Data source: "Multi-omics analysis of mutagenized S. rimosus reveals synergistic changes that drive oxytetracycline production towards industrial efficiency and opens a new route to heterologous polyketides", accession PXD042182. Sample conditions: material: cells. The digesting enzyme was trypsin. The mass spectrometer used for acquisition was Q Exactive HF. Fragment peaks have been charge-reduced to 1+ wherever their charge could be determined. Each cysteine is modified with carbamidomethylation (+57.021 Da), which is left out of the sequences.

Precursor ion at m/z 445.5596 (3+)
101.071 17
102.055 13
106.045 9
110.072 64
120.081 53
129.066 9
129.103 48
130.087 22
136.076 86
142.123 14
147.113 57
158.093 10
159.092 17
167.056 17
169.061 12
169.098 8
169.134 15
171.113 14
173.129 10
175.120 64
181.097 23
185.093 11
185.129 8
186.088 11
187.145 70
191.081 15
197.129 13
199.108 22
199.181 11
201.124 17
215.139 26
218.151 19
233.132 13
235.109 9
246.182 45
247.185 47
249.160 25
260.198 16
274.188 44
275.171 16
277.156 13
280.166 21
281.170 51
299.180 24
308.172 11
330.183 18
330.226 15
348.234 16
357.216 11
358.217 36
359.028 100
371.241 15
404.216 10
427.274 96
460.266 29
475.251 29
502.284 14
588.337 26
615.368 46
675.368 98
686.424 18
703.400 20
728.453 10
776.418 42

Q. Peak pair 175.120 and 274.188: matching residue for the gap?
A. The residue matching the gap of 99.068 is valine (V), residue mass 99.068.

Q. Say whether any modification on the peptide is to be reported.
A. Nope.

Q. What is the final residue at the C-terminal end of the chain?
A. Arginine [R].

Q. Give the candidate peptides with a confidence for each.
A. AVHFQEYWVR
How sure: high, 95%

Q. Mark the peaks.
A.
* 175.120 = y1
* 274.188 = y2
* 460.266 = y3
* 171.113 = b2
* 308.172 = b3
* 158.093 = y1-NH3
* 101.071 = imm. Q
* 102.055 = imm. E
* 110.072 = imm. H
* 120.081 = imm. F
* 136.076 = imm. Y
* 159.092 = imm. W

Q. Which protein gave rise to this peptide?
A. Phosphoenolpyruvate transferase (cofD, A0ABY3Z5N9), residues 151 to 160.

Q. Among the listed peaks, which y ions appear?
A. y1, y2 and y3.